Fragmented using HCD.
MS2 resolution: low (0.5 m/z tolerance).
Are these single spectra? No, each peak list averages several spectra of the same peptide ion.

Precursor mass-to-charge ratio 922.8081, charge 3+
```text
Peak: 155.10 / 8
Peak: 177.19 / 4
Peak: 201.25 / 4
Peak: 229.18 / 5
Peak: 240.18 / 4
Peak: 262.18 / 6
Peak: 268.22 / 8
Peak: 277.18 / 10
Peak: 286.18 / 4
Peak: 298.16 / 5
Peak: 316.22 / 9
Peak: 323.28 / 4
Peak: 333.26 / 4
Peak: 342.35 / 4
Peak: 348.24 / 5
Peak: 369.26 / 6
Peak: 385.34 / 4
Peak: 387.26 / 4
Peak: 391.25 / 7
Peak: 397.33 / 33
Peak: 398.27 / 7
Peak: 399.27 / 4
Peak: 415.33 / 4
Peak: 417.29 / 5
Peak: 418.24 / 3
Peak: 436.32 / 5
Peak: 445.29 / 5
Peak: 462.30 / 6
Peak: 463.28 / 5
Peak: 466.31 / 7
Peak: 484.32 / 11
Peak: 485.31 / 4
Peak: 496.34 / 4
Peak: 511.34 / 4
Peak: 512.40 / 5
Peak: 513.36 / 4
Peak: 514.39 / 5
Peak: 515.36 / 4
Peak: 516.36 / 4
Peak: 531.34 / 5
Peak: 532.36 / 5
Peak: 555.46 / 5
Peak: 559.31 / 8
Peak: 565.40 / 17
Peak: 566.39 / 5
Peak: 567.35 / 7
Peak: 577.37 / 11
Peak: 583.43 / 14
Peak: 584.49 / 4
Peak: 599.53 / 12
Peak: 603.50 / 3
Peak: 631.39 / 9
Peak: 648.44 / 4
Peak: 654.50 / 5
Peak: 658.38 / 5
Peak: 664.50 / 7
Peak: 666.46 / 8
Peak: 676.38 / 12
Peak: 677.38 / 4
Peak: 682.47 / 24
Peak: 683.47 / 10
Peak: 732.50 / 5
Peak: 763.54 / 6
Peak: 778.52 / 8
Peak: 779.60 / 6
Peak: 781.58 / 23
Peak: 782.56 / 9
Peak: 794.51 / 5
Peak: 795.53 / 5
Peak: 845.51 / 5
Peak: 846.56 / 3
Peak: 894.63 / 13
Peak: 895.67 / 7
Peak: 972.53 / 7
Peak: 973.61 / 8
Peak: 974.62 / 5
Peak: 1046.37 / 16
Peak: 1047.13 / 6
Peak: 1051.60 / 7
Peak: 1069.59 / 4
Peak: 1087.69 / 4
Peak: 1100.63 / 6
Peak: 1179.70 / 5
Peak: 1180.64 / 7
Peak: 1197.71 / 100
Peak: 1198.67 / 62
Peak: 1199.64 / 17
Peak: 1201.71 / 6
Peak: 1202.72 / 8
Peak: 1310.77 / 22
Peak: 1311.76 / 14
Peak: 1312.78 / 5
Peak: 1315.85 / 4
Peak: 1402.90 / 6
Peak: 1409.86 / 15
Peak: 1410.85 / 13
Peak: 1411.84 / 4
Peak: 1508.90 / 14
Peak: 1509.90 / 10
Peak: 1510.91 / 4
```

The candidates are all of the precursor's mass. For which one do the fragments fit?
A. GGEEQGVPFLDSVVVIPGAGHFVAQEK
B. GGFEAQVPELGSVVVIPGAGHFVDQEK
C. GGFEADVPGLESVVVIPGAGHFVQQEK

Answer: C, GGFEADVPGLESVVVIPGAGHFVQQEK.

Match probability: 99%
What each peak is:
- b3, 262.18
- y5++, 316.22
- b4, 391.25
- b5, 462.30
- y4-H2O, 514.39
- y4, 532.36
- b6-H2O, 559.31
- b6, 577.37
- y11++, 599.53
- y5, 631.39
- b7-H2O, 658.38
- b7, 676.38
- b7 iso1, 677.38
- y6, 778.52
- y8, 972.53
- y20++, 1046.37
- y10, 1100.63
- y11-NH3, 1180.64
- y11, 1197.71
- y11 iso1, 1198.67
- y12, 1310.77
- y12 iso1, 1311.76
- y13, 1409.86
- y13 iso1, 1410.85
- y14, 1508.90
- y14 iso1, 1509.90